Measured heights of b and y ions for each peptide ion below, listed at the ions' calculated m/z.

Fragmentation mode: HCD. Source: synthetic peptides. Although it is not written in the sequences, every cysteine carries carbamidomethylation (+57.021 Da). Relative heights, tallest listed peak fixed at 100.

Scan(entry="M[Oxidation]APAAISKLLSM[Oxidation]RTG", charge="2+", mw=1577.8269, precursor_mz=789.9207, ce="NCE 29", ms2=[(219.080,18,"b2"),(316.133,3,"b3"),(333.188,3,"y3"),(387.170,11,"b4"),(458.207,18,"b5"),(567.255,16,"y5"),(571.291,13,"b6"),(596.840,3,"y11++"),(680.340,13,"y6"),(680.884,100,"y13++"),(716.403,5,"y14++"),(793.424,13,"y7"),(921.519,8,"y8"),(1008.551,29,"y9"),(1012.586,3,"b10"),(1121.635,11,"y10"),(1192.672,8,"y11"),(1360.762,13,"y13")])

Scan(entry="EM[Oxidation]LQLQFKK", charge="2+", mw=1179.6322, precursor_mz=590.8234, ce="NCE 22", ms2=[(147.113,31,"y1"),(275.208,15,"y2"),(277.085,36,"b2"),(390.169,10,"b3"),(396.242,2,"y6++"),(422.276,25,"y3"),(452.784,8,"y7++"),(518.228,7,"b4"),(526.302,28,"y8++"),(550.335,100,"y4"),(631.312,10,"b5"),(663.419,31,"y5"),(759.371,7,"b6"),(791.477,25,"y6"),(904.561,41,"y7"),(906.439,8,"b7"),(1034.534,8,"b8")])

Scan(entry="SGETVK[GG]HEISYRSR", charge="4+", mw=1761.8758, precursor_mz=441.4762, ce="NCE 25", ms2=[(145.061,20,"b2"),(274.103,7,"b3"),(334.677,2,"y5++"),(349.849,4,"y8+++"),(375.151,2,"b4"),(391.219,8,"y6++"),(427.212,17,"b7++"),(430.562,16,"y9+++"),(455.741,13,"y7++"),(463.585,18,"y10+++"),(497.267,82,"y11+++"),(524.270,30,"y8++"),(540.281,60,"y12+++"),(548.275,1,"b9++"),(559.289,100,"y13+++"),(645.339,18,"y9++"),(694.873,6,"y10++"),(745.397,6,"y11++")])

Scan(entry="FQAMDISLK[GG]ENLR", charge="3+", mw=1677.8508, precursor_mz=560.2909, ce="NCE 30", ms2=[(175.119,20,"y1"),(276.134,79,"b2"),(288.203,10,"y2"),(347.171,22,"b3"),(387.217,26,"y5++"),(402.246,27,"y3"),(443.759,30,"y6++"),(478.212,2,"b4"),(487.275,29,"y7++"),(531.289,94,"y4"),(543.817,20,"y8++"),(593.239,15,"b5"),(601.330,14,"y9++"),(666.851,12,"y10++"),(702.369,33,"y11++"),(706.323,5,"b6"),(766.398,4,"y12++"),(773.426,94,"y5"),(793.355,5,"b7"),(886.510,45,"y6"),(906.439,2,"b8"),(973.543,100,"y7"),(1086.627,13,"y8"),(1201.654,18,"y9"),(1332.694,2,"y10")])

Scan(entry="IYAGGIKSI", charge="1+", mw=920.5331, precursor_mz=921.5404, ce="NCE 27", ms2=[(277.155,9,"b2"),(347.229,89,"y3"),(348.192,6,"b3"),(460.313,12,"y4"),(462.235,100,"b5"),(517.334,12,"y5"),(574.356,37,"y6"),(575.319,78,"b6"),(645.393,57,"y7"),(703.414,30,"b7"),(790.446,72,"b8"),(808.456,24,"y8")])

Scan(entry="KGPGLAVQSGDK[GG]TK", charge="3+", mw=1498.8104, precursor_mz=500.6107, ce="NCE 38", ms2=[(147.113,5,"y1"),(248.160,12,"y2"),(303.166,3,"y4++"),(340.198,5,"b4"),(453.282,29,"b5"),(490.298,24,"y3"),(524.319,100,"b6"),(605.325,14,"y4"),(623.388,50,"b7"),(662.347,35,"y5"),(749.379,68,"y6"),(751.446,7,"b8"),(877.437,5,"y7"),(976.506,2,"y8"),(1047.543,2,"y9")])

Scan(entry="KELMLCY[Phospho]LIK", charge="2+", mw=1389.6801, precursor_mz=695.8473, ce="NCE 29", ms2=[(147.113,47,"y1"),(258.145,17,"b2"),(260.197,20,"y2"),(371.229,25,"b3"),(373.281,7,"y3"),(445.216,2,"y6++"),(502.269,19,"b4"),(509.711,19,"b7++"),(510.737,2,"y7++"),(566.253,2,"b8++"),(567.279,3,"y8++"),(615.353,17,"b5"),(616.311,12,"y4"),(631.800,2,"y9++"),(775.384,7,"b6"),(776.341,43,"y5"),(889.425,67,"y6"),(1018.414,26,"b7"),(1020.466,69,"y7"),(1131.498,54,"b8"),(1133.550,100,"y8"),(1244.582,78,"b9"),(1262.592,46,"y9")])

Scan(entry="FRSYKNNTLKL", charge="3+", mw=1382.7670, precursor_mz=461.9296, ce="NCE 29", ms2=[(132.102,83,"y1"),(187.144,7,"y3++"),(260.197,50,"y2"),(304.177,12,"b2"),(341.687,12,"b5++"),(351.711,5,"y6++"),(373.281,16,"y3"),(391.209,14,"b3"),(398.709,34,"b6++"),(455.730,22,"b7++"),(474.329,21,"y4"),(506.254,17,"b8++"),(554.272,100,"b4"),(562.796,40,"b9++"),(588.372,28,"y5"),(626.844,76,"b10++"),(682.367,47,"b5"),(702.414,19,"y6"),(796.410,10,"b6"),(910.453,9,"b7"),(1011.501,7,"b8"),(1124.585,16,"b9")])